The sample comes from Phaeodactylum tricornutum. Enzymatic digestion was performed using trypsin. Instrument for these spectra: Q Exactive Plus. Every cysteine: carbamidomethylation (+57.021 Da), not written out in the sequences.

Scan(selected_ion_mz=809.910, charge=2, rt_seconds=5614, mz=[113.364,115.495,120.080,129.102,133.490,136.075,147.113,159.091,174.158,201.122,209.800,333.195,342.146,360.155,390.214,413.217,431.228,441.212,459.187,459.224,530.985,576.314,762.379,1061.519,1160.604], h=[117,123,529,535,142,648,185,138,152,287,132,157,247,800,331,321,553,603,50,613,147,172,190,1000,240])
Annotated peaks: 147.113 is y_1 +K; 333.195 is y_2 +W; 390.214 is y_3 +G; 576.314 is y_5 +SV; 762.379 is y_7 +AD; 1061.519 is y_10 +GEL; 1160.604 is y_11 +V; 360.155 is b_3 +[Gln->pyro-Glu]-QFT; 459.224 is b_4 +V; 129.102 is y_1-18; 342.146 is b_3-18; 441.212 is b_4-18; 431.228 is a_4; 201.122 is internal TV; 120.080 is imm(F); 159.091 is imm(W)
Call: [Gln->pyro-Glu]-QFTVVGELADSVGWK
Probability correct: 99%
Also possible: none
Calculated monoisotopic mass: 1617.8039 Da; Explained intensity: 78%; Bond coverage: 8 of 14; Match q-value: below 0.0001; Protein: Uncharacterized protein (PHATRDRAFT_25375, B7FSS8); Stretches of unproven order: Q1-T3, G6-L8, A9-D10, S11-V12